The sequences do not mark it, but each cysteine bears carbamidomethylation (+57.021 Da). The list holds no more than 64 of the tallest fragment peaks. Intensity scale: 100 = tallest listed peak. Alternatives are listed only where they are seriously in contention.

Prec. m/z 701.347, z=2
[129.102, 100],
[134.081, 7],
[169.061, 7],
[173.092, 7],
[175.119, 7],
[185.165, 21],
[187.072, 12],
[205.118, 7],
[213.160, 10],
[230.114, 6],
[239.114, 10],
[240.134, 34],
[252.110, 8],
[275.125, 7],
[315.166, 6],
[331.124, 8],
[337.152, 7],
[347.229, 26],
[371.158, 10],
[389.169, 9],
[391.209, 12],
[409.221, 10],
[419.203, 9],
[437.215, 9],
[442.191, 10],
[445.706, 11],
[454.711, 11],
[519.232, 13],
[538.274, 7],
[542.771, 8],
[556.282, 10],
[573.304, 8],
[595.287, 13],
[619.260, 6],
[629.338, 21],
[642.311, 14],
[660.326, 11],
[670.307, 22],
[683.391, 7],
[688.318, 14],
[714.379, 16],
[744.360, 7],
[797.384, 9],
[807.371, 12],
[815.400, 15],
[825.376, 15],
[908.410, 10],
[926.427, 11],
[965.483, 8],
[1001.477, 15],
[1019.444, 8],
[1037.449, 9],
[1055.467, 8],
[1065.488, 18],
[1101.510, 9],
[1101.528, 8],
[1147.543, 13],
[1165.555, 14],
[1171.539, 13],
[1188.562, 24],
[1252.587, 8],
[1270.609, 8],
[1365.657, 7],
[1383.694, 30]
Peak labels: 347.229 y3 +KSL, 714.379 y6 +HTE, 965.483 y8 +NH, 187.072 b2 +EG, 437.215 b4 +LH, 688.318 b6 +NH, 825.376 b7 +H, 926.427 b8 +T, 1055.467 b9 +E, 542.771 y9-H2O²⁺, 169.061 b2-H2O, 419.203 b4-H2O, 670.307 b6-H2O, 807.371 b7-H2O, 908.410 b8-H2O, 454.711 b8-H2O²⁺, 1037.449 b9-H2O, 519.232 b9-H2O²⁺, 1165.555 b10-H2O, 1252.587 b11-H2O, 409.221 a4, 660.326 a6, 797.384 a7, 389.169 int HNH
Top hit: EGLHNHHTEKSL - confident
Calculated monoisotopic mass: 1400.6797 Da
Matched intensity: 34%
Bond coverage: 6 of 11
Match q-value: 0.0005
Order not fixed by the main ion series: E1-G2, L3-H4, N5-H6, K10-L12

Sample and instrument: Organism: Caenorhabditis elegans. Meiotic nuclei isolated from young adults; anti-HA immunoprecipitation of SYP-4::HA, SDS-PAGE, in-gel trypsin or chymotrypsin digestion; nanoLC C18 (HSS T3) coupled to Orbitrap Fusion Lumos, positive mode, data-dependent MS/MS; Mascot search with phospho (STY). Sample details: strain: syp-4::ha(ie29); gfp::cosa-1(meIs8); genotype: HA-tagged SYP-4, GFP-tagged COSA-1; material: meiotic nuclei from germline; time: young adult (48 hours after L1); medium: peptone-enriched nematode growth medium with E. coli OP50; treatment: bait: anti-HA antibody (SYP-4::HA); extract: anti-HA immunoprecipitation, in-gel digestion. Proteins were digested with chymotrypsin.